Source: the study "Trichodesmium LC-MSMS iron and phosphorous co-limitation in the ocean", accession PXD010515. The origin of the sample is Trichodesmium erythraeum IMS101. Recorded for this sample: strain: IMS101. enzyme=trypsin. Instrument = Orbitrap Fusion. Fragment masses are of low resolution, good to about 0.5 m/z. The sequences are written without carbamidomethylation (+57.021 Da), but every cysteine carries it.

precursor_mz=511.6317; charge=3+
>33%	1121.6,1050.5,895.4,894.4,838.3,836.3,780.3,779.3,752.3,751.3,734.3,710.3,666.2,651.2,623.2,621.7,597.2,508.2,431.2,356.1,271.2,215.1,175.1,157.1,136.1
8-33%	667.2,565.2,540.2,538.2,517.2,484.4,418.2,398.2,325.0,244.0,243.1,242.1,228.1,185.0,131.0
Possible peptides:
* IAAGVAGVAATGYGVKK: firm
Modified residues: none | Chemical formula: C69H117N19O20 | Precursor mass error: +0.7 ppm | Bond coverage: 8 of 16 | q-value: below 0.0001 | Source protein: Uncharacterized protein (Tery_3659, Q10YF3) | Measured neutral mass: 1531.873 Da | Residues whose order the peaks leave open: I1-A2, A3-V5, G12-Y13, G14-K17
Assigned peaks:
136.1  immonium Y
157.1  a2
185.0  b2
228.1  a3
242.1  b6 2+
356.1  b9 2+ or y3-H2O
431.2  y4
517.2  y11-NH3 2+ or y11-H2O 2+
540.2  b7
651.2  y6
710.3  b9 or y16 2+
752.3  y7
894.4  y9
895.4  y9 13C
1050.5  y11
1121.6  y12